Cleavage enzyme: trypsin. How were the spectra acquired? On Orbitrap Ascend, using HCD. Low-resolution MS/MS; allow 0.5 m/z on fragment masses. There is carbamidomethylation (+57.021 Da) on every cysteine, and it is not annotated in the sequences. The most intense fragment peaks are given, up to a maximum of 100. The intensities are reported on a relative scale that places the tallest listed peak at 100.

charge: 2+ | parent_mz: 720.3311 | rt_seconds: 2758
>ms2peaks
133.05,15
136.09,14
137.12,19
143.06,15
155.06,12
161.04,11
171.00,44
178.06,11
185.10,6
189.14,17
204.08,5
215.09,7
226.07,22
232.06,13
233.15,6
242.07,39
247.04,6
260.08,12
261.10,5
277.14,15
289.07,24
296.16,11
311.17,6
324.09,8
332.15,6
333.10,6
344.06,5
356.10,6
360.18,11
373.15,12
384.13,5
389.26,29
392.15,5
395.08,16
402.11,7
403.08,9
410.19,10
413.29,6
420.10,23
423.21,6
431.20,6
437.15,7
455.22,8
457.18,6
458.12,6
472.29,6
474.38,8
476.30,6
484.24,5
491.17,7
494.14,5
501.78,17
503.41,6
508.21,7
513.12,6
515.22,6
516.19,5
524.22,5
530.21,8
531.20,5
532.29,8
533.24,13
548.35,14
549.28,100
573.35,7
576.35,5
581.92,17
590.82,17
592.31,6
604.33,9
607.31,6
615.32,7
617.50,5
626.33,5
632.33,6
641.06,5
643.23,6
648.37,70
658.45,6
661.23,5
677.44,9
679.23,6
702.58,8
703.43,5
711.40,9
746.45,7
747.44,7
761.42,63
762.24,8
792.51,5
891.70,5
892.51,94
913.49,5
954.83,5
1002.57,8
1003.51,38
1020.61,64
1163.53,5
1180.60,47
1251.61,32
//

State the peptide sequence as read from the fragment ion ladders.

The 2+ precursor ion, m/z 720.3311, has neutral mass 1438.648 Da.

y ions in order from the C-terminus, measured from water plus a proton (19.018):
y? 155.06: +136.04 = a gap (residues unknown)
y? 226.07: +71.01 = A
y? 389.26: +163.19 = Y
y? 549.28: +160.02 = C(+57.02)
y? 648.37: +99.09 = V
y? 761.42: +113.05 = L/I
y? 892.51: +131.09 = M
y? 1020.61: +128.10 = K/Q
y? 1180.60: +159.99 = C(+57.02)
y? 1251.61: +71.01 = A
Taking the last y ion from MH+ leaves 188.04 = a gap (could be G + M, or S + T, in either order)

b series, reading in from the N-terminus, initial value a proton (1.007):
b2 189.14: +188.13 = a gap (could be G + M, or S + T, in either order)
b3 260.08: +70.94 = A
b4 420.10: +160.02 = C(+57.02)
b5 548.35: +128.25 = K/Q
b6 679.23: +130.88 = M
b7 792.51: +113.28 = L/I

The steps fix (188.13 Da)AC(K/Q)MLVCYA(136.04 Da), where a mass stands for residues that they leave open. Any L could be I.

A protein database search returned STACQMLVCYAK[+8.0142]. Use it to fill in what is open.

Gap 188.13 -> ST (188.080)
Gap 136.04 -> K[+8.0142] (136.109)
Total: 1438.650 Da calculated, 1438.648 Da from the precursor.

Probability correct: 99%
Assigned peaks: immonium Y (136.09); y1-H2O (137.12); y1 (155.06); a2 (161.04); b2-H2O (171.00); b2 (189.14); y2 (226.07); a3 (232.06); b3-H2O (242.07); b3 (260.08); y3 (389.26); a4 (392.15); b4-H2O (402.11); b4 (420.10); b5-H2O (530.21); y4-NH3 (532.29); b5 (548.35); y4 (549.28); y9 2+ (590.82); y10 2+ (626.33); y5 (648.37); b6-H2O (661.23); b6 (679.23); parent-H2O 2+ (711.40); y6 (761.42); y6 13C (762.24); b7 (792.51); y7 (892.51); y8-H2O (1002.57); y8-NH3 (1003.51); y8 (1020.61); y9-NH3 (1163.53); y9 (1180.60); y10 (1251.61)